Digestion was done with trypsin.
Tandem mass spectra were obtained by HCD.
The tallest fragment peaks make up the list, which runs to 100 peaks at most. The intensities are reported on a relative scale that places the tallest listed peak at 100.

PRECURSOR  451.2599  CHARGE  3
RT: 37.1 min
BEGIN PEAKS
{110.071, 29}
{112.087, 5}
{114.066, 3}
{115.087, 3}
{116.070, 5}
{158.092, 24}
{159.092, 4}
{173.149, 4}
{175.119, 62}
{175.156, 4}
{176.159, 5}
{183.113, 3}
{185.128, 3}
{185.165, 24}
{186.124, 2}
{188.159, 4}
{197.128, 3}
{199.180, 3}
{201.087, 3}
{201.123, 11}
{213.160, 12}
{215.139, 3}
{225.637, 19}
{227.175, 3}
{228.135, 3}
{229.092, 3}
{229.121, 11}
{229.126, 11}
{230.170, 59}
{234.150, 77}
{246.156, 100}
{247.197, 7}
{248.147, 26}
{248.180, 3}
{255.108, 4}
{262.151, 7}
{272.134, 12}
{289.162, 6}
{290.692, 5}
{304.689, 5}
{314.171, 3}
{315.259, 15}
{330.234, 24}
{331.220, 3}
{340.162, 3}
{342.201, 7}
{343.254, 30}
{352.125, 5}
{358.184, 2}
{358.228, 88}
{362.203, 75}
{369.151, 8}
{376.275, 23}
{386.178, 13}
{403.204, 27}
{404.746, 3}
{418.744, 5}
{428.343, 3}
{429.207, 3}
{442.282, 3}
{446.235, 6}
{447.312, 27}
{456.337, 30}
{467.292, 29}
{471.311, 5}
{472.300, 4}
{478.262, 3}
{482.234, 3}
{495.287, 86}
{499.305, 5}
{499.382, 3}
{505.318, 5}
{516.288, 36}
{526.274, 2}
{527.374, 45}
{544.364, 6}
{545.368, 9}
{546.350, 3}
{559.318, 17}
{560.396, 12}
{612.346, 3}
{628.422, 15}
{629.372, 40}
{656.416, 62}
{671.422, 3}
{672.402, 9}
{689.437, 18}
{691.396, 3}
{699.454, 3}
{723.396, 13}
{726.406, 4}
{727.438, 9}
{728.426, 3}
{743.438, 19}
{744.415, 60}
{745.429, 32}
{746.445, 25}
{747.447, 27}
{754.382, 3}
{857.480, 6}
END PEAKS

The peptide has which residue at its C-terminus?
Arginine (R).

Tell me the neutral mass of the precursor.
1350.758 Da, obtained as 3 × (m/z − 1.00728).

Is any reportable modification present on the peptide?
Yes. Reportable: a TMT 6/10/11-plex tag on the N-terminus.

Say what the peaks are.
mz,ion
175.119,y1
289.162,y2
403.204,y3
516.288,y4
629.372,y5
857.480,y7
358.228,b1
495.287,b2
248.147,b2(2+)
304.689,b3(2+)
723.396,b4
362.203,b4(2+)
418.744,b5(2+)
158.092,y1-NH3
272.134,y2-NH3
386.178,y3-NH3
612.346,y5-NH3
478.262,b2-NH3
330.234,a1
467.292,a2
199.180,int(LL-CO)
227.175,int(LL)
228.135,int(LN)
229.092,int(NN)
342.201,int(LDL)
110.071,imm. H
112.087,imm. R-NH3
230.170,cleaved tag

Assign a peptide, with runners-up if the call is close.
[TMT6plex]-QHLDLLNNR (prob. 99%)

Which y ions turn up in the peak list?
y1, y2, y3, y4, y5 and y7.

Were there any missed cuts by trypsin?
The peptide contains none.

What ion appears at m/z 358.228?
The ion observed at m/z 358.228 is b1. It represents the first residue (Q), charge 1+.